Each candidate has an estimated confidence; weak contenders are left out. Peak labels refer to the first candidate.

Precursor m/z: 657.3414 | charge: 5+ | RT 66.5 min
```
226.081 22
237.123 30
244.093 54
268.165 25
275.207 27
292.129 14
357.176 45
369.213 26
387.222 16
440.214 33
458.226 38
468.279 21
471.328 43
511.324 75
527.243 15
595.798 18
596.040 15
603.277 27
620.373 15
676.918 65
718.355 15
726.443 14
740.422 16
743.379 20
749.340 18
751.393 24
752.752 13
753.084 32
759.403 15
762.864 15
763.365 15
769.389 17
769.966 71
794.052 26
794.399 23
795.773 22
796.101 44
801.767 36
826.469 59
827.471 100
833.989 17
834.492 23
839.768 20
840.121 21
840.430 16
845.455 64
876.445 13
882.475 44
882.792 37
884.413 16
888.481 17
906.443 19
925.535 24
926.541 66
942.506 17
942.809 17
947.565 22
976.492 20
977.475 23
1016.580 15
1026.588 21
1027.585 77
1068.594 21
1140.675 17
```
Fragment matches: 769.966 (y13²⁺), 676.918 (y11²⁺), 845.455 (y21³⁺), 244.093 (b2), 357.176 (b3), 471.328 (y4), 458.226 (b4), 801.767 (y20³⁺), 440.214 (b4-H2O), 275.207 (y2), 603.277 (b5-H2O), 834.492 (y14²⁺ isotope), 947.565 (y16²⁺), 226.081 (b2-H2O), 749.340 (b6), 942.506 (y23³⁺), 833.989 (y14²⁺), 620.373 (y10²⁺), 726.443 (y12²⁺)
Top candidate: NELTYQMEQDHNLQSVLQERELLPVKK (very strong)
Theoretical neutral mass: 3281.6714 Da; Precursor mass error: -0.2 ppm; Intensity explained: 35%; Protein: ATP-dependent RNA helicase A (Dhx9, O70133); Observed mass: 3281.671 Da
Likely also present: ATLTVSLDPGPLK (2+, m/z 656.38): 387.222 (b4), 511.324 (y5), 826.469 (y8), 925.535 (y9), 1026.588 (y10)

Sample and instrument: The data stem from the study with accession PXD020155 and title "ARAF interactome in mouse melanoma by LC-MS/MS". The analysed material came from Mus musculus. Sample conditions: strain: NRAS-mutated mouse melanoma cells; material: cultured melanoma cells; medium: HAM F-12 with 10% fetal bovine serum; extract: anti-ARAF immunoprecipitation, on-bead tryptic digest. The protein sample was treated with trypsin for digestion. Measured on Q Exactive HF-X (HCD).